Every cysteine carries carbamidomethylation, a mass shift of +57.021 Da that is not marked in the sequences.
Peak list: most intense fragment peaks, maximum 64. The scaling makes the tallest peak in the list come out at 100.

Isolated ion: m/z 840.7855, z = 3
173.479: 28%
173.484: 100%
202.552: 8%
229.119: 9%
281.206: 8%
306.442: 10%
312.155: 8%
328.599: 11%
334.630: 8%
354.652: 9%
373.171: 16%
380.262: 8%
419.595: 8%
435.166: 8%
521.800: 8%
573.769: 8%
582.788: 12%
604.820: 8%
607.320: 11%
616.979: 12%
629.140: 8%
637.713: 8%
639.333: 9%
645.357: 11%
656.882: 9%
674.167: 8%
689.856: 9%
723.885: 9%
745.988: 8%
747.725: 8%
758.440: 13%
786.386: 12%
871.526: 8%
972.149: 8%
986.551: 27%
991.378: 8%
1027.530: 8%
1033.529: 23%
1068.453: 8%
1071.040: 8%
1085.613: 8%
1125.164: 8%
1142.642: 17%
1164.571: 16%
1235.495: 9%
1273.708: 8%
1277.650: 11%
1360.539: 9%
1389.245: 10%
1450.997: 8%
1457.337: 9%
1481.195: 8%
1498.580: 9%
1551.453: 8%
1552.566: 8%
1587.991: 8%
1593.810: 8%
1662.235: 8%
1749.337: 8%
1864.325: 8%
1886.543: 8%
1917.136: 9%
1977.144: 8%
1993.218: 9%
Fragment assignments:
645.357 → y5
758.440 → y6 +I
871.526 → y7 +L
986.551 → y8 +D
1085.613 → y9 +V
1142.642 → y10 +G
607.320 → b5
1033.529 → b9
1164.571 → b10 +M
582.788 → b10(2+)
1277.650 → b11 +I
639.333 → b11(2+)
689.856 → b12(2+) +T
373.171 → internal TGVD
Ranked matches: {"IQVEHPVTEMITGVDLIQEQIK": "good"}
Chemical formula: C111H186N28O36S
Intensity explained: 26%
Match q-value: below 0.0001
From protein: Biotin carboxylase (CHLRE_08g359350v5, A0A2K3DGE7)
Residues: 334-355
Taxon: Chlamydomonas reinhardtii

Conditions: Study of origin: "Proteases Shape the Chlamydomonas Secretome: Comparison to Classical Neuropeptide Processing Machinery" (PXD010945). In terms of species, the sample is from Chlamydomonas reinhardtii. Sample details: material: soluble secretome of mating gametes; extract: SDS-PAGE gel slice, tryptic digest. The protein sample was treated with trypsin for digestion. Spectra were acquired by HCD fragmentation; the instrument was Orbitrap Fusion.